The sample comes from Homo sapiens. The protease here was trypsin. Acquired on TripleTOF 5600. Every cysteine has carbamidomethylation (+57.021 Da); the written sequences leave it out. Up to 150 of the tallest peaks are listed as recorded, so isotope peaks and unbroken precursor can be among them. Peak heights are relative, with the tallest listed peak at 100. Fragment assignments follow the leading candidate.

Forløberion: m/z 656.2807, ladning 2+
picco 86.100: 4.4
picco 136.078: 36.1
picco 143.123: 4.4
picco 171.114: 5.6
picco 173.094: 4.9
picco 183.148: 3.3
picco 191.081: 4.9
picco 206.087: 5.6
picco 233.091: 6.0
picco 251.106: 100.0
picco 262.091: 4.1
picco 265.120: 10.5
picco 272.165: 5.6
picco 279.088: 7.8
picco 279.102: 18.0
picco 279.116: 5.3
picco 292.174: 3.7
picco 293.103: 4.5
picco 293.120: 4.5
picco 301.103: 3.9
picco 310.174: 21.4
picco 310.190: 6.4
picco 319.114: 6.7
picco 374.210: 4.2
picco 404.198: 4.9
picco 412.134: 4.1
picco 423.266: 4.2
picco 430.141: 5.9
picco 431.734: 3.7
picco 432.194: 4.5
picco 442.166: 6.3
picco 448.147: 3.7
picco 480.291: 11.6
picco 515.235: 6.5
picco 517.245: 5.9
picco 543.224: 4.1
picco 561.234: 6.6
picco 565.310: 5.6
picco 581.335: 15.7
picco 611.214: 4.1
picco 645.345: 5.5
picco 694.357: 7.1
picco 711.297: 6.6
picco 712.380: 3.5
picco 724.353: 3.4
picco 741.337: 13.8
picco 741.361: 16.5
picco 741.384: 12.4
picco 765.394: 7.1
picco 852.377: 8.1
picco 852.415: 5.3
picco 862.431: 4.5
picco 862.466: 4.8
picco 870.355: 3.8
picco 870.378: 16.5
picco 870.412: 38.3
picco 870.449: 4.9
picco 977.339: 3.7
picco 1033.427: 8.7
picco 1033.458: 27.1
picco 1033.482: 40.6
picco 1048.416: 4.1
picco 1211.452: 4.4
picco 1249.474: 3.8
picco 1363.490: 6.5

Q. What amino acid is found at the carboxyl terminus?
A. Lysine, symbol K.

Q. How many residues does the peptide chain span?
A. Length: 10 residues.

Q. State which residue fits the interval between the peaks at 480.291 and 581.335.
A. Subtraction gives 101.044, which matches the residue mass of threonine (T) (101.048).

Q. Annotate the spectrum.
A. Imm-L/I at 86.100, Imm-Y at 136.078, GI internal at 171.114, a(2) at 251.106, CT internal at 262.091, TGI internal at 272.165, b(2) at 279.102, y(2) at 310.174, y(3) at 423.266, CTGI internal at 432.194, b(3) at 442.166, y(4) at 480.291, y(8)^2 at 517.245, y(5) at 581.335, y(6)-17 at 724.353, y(6) at 741.361, y(7)-18 at 852.377, y(7) at 870.412, y(8) at 1033.458

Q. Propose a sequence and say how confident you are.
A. DYYECTGIYK
Reliability: 99%

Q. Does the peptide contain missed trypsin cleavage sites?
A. The peptide contains none.